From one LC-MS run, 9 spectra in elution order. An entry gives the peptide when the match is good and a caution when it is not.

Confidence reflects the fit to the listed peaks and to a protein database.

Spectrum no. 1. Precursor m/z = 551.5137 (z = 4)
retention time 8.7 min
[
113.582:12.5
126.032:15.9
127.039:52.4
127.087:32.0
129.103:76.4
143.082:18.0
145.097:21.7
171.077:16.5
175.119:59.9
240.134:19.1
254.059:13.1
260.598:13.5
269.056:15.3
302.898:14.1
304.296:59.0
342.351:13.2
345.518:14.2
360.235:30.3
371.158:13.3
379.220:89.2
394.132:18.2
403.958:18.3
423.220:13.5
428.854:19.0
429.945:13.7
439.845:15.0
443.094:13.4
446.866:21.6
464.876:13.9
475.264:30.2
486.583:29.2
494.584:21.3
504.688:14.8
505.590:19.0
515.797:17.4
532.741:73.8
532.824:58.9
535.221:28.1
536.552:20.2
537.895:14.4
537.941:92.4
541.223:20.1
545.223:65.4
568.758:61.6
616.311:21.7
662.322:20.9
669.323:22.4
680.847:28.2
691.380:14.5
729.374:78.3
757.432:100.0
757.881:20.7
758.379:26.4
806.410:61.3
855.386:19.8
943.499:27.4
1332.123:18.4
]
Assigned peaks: none made
Likeliest peptide: unassigned

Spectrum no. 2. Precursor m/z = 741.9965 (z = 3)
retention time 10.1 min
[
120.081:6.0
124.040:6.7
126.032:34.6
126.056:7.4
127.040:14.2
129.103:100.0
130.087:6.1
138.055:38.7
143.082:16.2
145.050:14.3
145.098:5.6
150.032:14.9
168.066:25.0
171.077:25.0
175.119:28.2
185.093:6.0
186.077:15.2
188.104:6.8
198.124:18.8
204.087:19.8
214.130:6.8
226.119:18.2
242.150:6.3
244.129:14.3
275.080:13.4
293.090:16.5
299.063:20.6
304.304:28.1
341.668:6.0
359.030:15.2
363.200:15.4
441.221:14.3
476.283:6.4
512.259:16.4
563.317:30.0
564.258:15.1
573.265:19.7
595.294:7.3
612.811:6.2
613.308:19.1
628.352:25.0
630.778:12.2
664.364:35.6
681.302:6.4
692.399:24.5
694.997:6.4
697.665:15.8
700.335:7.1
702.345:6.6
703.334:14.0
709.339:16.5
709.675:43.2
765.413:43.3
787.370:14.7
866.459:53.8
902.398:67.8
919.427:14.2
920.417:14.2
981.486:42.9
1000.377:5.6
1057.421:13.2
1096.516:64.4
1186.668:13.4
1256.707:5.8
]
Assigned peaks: y1 +R = 175.12; y3 +ST = 363.20; y4 +I = 476.28; y5 +S = 563.32; y6 +T = 664.36; y7 +T = 765.41; y8 +T = 866.46; y9 +D = 981.49; y10 +D = 1096.52; y11++ +K = 612.81; b2 +GR = 214.13; b10 = 1000.38; b5-H3PO4 = 441.22; b6-H3PO4 = 512.26; b7-H3PO4 = 613.31; b8-H3PO4 = 700.34; b9-H3PO4 = 787.37; b10-H3PO4 = 902.40; b12-H3PO4++ = 573.27; b13-H3PO4++ = 630.78; b14-H3PO4++ = 681.30; prec-H3PO4+++ = 709.34; int(DK) = 244.13
Likeliest peptide: GRTGS[Phospho]ATSSDKDDTTTSISTR, likely, 65% or GRT[Phospho]GSATSSDKDDTTTSISTR, long shot, 15% or GRTGSATS[Phospho]SDKDDTTTSISTR, long shot, 5% or GRTGSAT[Phospho]SSDKDDTTTSISTR, long shot, 5%

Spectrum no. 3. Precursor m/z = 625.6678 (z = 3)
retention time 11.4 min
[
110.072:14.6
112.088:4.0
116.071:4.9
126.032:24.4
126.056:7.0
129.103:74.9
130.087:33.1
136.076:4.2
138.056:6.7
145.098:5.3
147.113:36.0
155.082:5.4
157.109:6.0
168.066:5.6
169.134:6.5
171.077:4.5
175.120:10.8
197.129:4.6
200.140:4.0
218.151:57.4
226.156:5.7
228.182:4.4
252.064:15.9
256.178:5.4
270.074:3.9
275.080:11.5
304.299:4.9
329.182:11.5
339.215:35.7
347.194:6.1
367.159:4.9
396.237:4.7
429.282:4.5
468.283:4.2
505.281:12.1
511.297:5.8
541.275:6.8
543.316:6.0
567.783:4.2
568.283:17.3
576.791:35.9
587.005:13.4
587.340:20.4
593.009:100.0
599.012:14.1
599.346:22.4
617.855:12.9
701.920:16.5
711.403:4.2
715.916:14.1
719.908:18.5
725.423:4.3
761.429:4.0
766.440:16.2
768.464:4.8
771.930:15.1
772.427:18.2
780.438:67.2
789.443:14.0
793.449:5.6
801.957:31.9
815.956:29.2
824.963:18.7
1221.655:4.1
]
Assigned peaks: y1 +K = 147.11; y2 +A = 218.15; y3 +E = 347.19; y5 +PV = 543.32; y7 +PK = 768.46; y14++ = 719.91; b2 +RV = 256.18; y1-H2O = 129.10; y1-NH3 = 130.09; y2-H2O = 200.14; y3-H2O = 329.18; y15-H3PO4++ = 761.43; b3-H3PO4 = 339.22; b4-H3PO4 = 396.24; b10-H3PO4++ = 505.28; b12-H3PO4++ = 617.86; b14-H3PO4++ = 715.92; b15-H3PO4++ = 780.44; b16-H3PO4++ = 815.96; a2 = 228.18; prec-H3PO4+++ = 593.01; int(GP) = 155.08; int(PV-CO) = 169.13; int(PV) = 197.13; int(PK) = 226.16; R-NH3 immonium = 112.09
Likeliest peptide: RVT[Phospho]GPSSVSRPKPVEAK, likely, 75% or RVTGPS[Phospho]SVSRPKPVEAK, long shot, 15%

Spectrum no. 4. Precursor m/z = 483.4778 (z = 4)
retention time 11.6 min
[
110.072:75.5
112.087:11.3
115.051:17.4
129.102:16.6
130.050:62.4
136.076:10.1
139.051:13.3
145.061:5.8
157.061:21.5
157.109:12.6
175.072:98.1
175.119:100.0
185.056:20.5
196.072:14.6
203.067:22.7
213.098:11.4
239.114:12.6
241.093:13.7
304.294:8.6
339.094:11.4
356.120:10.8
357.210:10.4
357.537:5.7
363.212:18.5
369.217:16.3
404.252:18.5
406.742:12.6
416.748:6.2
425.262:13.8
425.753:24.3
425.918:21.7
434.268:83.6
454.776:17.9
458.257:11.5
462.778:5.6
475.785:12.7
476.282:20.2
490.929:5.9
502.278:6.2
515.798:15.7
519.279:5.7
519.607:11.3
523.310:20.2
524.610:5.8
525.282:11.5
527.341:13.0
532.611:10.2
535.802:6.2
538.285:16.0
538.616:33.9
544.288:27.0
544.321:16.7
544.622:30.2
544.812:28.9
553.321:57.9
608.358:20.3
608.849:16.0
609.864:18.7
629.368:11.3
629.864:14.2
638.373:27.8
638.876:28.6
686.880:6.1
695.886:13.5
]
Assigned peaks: y1 +R = 175.12; y4 +PVR = 527.34; y7++ +PSR = 434.27; y9++ +HT = 553.32; y9+++ = 369.22; y10++ +L = 609.86; y11++ +G = 638.37; y11+++ = 425.92; y12++ +D = 695.89; y13+++ +N = 502.28; b2 +DS = 203.07; y1-H2O = 157.11; y7-H2O++ = 425.26; y7-NH3++ = 425.75; y8-H2O++ = 475.79; y8-NH3++ = 476.28; y9-H2O++ = 544.32; y9-NH3++ = 544.81; y11-H2O++ = 629.37; y11-NH3++ = 629.86; y12-H2O++ = 686.88; b2-H2O = 185.06; a2 = 175.07; int(SG) = 145.06; int(HT) = 239.11; H immonium = 110.07; R-NH3 immonium = 112.09; y11++ M+1 = 638.88
Likeliest peptide: DSGS[Phospho]NDGLHTPSRPVRR, likely, 70% or DS[Phospho]GSNDGLHTPSRPVRR, long shot, 20% or DSGSNDGLHT[Phospho]PSRPVRR, long shot, 5%

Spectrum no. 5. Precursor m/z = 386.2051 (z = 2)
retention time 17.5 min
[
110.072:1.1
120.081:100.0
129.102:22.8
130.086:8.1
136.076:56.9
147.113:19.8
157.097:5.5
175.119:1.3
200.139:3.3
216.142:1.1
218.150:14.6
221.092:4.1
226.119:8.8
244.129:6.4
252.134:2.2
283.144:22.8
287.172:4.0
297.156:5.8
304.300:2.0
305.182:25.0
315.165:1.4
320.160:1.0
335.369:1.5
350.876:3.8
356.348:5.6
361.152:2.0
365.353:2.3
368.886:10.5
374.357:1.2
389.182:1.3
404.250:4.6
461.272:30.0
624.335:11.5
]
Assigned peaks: y1 +K = 147.11; y2 +A = 218.15; y3 +S = 305.18; y4 +V = 404.25; y5 +G = 461.27; y6 +Y = 624.34; y1-H2O = 129.10; y1-NH3 = 130.09; y2-H2O = 200.14; y3-H2O = 287.17; a2 = 283.14; int(GV) = 157.10; int(YG) = 221.09; int(GVS-H2O) = 226.12; int(GVS) = 244.13; int(GVSA) = 315.17; int(YGV) = 320.16; F immonium = 120.08; Y immonium = 136.08
Likeliest peptide: FYGVSAK, near certain, 99%
Bond coverage: 6 of 6

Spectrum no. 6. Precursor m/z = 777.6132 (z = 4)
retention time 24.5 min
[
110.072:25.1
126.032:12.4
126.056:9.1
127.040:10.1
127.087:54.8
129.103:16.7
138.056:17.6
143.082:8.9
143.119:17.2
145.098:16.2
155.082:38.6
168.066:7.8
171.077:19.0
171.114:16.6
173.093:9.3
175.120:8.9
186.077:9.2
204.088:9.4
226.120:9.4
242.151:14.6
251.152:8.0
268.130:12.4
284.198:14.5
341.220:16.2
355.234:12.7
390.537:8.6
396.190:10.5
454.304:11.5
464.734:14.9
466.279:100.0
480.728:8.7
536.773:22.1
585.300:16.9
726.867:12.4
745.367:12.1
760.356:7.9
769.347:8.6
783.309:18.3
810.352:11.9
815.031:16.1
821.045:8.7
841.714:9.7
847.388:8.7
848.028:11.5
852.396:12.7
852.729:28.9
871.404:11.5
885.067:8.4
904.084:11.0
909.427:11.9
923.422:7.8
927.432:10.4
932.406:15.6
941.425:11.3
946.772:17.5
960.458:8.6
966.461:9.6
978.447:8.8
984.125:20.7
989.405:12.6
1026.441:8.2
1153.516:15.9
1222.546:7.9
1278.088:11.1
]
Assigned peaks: y1 +R = 175.12; y4 +PPP = 466.28; y8++ = 480.73; b2 +LG = 171.11; b3 +I = 284.20; b4 +A = 355.23; b5 +V = 454.30; b26+++ = 978.45; y13-H3PO4++ = 760.36; y16-H3PO4++ = 932.41; y20-H3PO4++ = 1153.52; a2 = 143.12; int(GIA) = 242.15; int(GIAV) = 341.22; H immonium = 110.07
Likeliest peptide: LGIAVIHGEQKDDNFEEHDGRNS[Phospho]PPPR, very likely, 90%
Bond coverage: 7 of 26

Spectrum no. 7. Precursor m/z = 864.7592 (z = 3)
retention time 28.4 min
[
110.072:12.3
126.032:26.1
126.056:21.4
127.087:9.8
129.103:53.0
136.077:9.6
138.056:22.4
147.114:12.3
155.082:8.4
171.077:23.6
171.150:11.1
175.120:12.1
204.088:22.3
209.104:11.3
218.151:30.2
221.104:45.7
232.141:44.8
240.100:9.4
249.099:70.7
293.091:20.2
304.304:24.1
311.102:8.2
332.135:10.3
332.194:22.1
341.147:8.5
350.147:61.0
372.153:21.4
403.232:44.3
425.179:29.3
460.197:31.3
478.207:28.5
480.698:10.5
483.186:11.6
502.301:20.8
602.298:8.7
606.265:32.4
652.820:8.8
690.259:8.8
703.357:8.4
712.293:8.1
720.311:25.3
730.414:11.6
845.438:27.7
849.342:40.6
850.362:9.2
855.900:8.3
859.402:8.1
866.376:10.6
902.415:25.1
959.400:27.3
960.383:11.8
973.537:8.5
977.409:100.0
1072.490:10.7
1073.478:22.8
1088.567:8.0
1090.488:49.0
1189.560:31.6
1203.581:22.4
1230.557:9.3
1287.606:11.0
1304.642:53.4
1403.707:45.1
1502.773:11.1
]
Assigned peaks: y1 +K = 147.11; y2 +A = 218.15; y3 +N = 332.19; y4 +A = 403.23; y5 +V = 502.30; y7 +DI = 730.41; y8 +D = 845.44; y9 +K = 973.54; y10 +D = 1088.57; y11 +D = 1203.58; y11++ = 602.30; y12 +T = 1304.64; y12++ = 652.82; y13 +V = 1403.71; y14 +V = 1502.77; b2 +[Gln->pyro-Glu]-QH = 249.10; b3 +T = 350.15; b4 +Q = 478.21; b5 +Q = 606.27; b6 +N = 720.31; b7++ +E = 425.18; b8 +Q = 977.41; b9 +L = 1090.49; b10 +V = 1189.56; y1-H2O = 129.10; y12-NH3 = 1287.61; b3-H2O = 332.14; b4-H2O = 460.20; b8-H2O = 959.40; b8-NH3 = 960.38; b8-NH3++ = 480.70; b9-H2O = 1072.49; b9-NH3 = 1073.48; a2 = 221.10; int(QNE) = 372.15; H immonium = 110.07
Likeliest peptide: [Gln->pyro-Glu]-QHTQQNEQLVVTDDKDDIVANAK, near certain, 99%
Bond coverage: 20 of 22

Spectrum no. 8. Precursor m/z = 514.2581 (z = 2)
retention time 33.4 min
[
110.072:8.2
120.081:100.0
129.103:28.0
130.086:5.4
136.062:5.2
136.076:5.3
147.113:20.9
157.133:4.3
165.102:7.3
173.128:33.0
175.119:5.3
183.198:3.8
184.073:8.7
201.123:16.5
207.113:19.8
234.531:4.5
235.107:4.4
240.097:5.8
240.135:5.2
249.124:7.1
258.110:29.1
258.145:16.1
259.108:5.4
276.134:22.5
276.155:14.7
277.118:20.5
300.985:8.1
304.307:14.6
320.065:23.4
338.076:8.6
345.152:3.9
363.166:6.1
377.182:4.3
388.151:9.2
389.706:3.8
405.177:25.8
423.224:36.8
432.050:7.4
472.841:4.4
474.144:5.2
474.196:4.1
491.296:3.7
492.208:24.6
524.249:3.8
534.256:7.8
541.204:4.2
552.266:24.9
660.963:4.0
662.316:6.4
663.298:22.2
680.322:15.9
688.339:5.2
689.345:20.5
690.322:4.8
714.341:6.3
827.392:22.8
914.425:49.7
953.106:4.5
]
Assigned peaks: y1 +K = 147.11; y2 +E = 276.16; y3 +F = 423.22; y4 +E = 552.27; y5 +Q = 680.32; y6 +F = 827.39; y7 +S = 914.43; b2 +IS = 201.12; y1-H2O = 129.10; y1-NH3 = 130.09; y2-H2O = 258.15; y4-H2O = 534.26; y5-H2O = 662.32; y5-NH3 = 663.30; a2 = 173.13; int(SF-CO) = 207.11; int(SF) = 235.11; int(QE-H2O) = 240.10; int(EF-CO) = 249.12; int(QE) = 258.11; int(EF-H2O) = 259.11; int(FQ) = 276.13; int(EF) = 277.12; int(SFQ) = 363.17; int(FQE) = 405.18; int(SFQE) = 492.21; F immonium = 120.08
Likeliest peptide: ISFQEFEK, near certain, 99%
Bond coverage: 7 of 7

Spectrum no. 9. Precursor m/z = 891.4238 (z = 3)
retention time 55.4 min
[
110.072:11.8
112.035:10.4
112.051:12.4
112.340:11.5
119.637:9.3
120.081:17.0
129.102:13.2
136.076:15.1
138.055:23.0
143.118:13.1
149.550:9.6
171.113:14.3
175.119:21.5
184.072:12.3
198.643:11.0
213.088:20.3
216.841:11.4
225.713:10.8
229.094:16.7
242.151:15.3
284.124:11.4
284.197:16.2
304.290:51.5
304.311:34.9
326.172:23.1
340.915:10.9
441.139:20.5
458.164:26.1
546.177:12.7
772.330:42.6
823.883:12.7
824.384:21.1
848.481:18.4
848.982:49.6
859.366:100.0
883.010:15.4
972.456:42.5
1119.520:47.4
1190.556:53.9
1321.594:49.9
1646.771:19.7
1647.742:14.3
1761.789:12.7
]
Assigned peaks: y1 +R = 175.12; y7 = 772.33; y8 +S = 859.37; y9 +I = 972.46; y10 +F = 1119.52; y11 +A = 1190.56; y12 +M = 1321.59; y15 +PDI = 1646.77; y15++ = 823.88; y16 +D = 1761.79; b2 +NN = 229.09; b4 +ND = 458.16; b4-NH3 = 441.14; int(AV-CO) = 143.12; int(AV) = 171.11; int(DP) = 213.09; int(AVA) = 242.15; int(IAV) = 284.20; int(PDI) = 326.17; H immonium = 110.07; F immonium = 120.08; y15++ M+1 = 824.38
Likeliest peptide: NNNDIAVAVDPDIMAFISGSSHNDR, very likely, 90%
Bond coverage: 11 of 24

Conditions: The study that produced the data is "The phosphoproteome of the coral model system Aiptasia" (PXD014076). Derived from Exaiptasia diaphana. Peptides were generated by digestion with trypsin. Which fragmentation method? HCD.